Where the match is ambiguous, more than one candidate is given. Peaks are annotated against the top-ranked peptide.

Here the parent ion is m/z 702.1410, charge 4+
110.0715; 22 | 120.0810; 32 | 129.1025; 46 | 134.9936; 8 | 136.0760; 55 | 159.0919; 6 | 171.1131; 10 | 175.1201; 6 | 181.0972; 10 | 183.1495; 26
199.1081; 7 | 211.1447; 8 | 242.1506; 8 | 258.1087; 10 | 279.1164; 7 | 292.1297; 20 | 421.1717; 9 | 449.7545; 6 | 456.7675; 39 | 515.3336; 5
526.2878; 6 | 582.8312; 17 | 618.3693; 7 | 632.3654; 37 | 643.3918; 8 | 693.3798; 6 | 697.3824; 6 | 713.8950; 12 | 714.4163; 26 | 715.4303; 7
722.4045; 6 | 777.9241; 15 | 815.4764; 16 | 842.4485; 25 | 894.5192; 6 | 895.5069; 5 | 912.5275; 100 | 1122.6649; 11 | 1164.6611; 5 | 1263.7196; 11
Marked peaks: 175.1201 = y1; 515.3336 = y4; 643.3918 = y5; 714.4163 = y6; 815.4764 = y7; 912.5275 = y8; 456.7675 = y8 2+; 1122.6649 = y10; 526.2878 = b8 2+; 1164.6611 = b9; 582.8312 = b9 2+; 1263.7196 = b10; 632.3654 = b10 2+; 713.8950 = b11 2+; 777.9241 = b12 2+; 842.4485 = b13 2+; 894.5192 = y8-H2O; 895.5069 = y8-NH3; 171.1131 = int(PT-CO); 181.0972 = int(PT-H2O); 183.1495 = int(PI-CO); 199.1081 = int(PT); 211.1447 = int(PI); 242.1506 = int(QL); 258.1087 = int(QE); 292.1297 = int(QY); 421.1717 = int(YQE); 136.0760 = immonium Y
ID: RKLAQQYYLVYQEPIPTAQLVQR
Confidence: almost certain
Modified residues: none; Calculated monoisotopic mass: 2804.5337 Da; Mass error: +0.4 ppm; Intensity explained: 76%; Bonds covered: 12 of 22; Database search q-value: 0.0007; Protein: Proteasome subunit alpha type-2 (PSMA2, P25787); Protein's organism: Homo sapiens

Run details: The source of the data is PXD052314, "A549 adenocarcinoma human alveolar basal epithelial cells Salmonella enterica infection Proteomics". Organisms in this study: Escherichia coli and Homo sapiens. Sample conditions: strain: A549; material: cells. Prep note: protease digestion skipped. Note that the data were acquired on Orbitrap Exploris 480 with HCD fragmentation.